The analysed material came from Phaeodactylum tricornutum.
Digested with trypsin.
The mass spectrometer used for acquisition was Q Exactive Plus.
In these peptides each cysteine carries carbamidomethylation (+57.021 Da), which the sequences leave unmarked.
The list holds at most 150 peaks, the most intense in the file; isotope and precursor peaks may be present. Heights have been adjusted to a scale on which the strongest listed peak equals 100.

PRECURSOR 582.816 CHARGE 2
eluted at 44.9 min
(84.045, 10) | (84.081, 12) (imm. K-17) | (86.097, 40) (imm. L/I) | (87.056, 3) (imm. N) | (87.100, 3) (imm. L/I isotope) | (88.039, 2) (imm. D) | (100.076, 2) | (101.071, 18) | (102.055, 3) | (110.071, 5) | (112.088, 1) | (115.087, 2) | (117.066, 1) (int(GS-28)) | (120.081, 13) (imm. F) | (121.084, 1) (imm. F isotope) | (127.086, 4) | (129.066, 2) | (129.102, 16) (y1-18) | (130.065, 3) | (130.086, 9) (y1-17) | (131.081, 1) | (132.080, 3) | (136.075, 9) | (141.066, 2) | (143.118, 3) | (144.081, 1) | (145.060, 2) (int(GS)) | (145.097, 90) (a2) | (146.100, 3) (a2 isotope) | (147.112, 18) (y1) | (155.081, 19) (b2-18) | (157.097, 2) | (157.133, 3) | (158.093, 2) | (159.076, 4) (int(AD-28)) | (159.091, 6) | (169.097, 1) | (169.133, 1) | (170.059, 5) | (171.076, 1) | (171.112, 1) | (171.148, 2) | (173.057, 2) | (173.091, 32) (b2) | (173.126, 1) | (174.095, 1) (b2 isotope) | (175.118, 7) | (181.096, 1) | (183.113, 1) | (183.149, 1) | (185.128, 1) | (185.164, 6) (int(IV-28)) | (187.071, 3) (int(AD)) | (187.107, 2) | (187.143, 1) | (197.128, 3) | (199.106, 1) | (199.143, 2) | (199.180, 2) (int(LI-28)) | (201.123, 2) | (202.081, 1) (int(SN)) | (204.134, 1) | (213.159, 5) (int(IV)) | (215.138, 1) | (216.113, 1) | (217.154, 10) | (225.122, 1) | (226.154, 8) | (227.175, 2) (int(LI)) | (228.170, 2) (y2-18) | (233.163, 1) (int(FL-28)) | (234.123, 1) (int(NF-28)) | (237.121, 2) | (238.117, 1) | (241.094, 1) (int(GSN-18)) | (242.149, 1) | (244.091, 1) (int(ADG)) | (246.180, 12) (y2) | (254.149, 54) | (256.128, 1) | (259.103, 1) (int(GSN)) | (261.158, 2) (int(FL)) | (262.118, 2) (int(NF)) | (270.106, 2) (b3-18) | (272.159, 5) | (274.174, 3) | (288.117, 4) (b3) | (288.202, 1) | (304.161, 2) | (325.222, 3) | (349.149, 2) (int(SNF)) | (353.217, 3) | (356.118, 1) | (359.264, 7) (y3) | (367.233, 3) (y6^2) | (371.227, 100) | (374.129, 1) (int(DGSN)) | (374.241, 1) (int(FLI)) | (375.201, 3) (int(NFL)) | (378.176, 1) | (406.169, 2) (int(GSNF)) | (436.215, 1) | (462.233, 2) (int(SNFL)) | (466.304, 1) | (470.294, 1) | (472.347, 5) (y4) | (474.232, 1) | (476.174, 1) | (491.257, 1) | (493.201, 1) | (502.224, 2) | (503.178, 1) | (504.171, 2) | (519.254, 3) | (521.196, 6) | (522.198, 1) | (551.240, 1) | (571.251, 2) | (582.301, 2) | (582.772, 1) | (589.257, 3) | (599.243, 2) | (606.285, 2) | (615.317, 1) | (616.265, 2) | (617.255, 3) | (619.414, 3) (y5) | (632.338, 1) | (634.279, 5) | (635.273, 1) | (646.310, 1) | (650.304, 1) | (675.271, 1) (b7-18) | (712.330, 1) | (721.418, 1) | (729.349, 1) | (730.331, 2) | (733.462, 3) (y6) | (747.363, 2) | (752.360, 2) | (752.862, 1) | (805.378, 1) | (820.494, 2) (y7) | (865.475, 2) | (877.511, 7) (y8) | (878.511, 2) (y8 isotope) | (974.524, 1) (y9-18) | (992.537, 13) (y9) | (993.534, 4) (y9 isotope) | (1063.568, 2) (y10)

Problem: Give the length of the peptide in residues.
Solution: 11 residues long.

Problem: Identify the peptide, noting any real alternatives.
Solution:
1) TADGSNFLIVK, firm, 99%

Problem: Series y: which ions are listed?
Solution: y1, y2, y3, y4, y5, y6, y7, y8, y9 and y10.

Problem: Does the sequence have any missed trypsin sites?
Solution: Zero missed sites.

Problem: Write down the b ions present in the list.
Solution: b2 and b3.

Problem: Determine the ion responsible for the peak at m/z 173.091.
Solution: At m/z 173.091 the ion is b2, which denotes the first 2 residues (TA), charge 1+.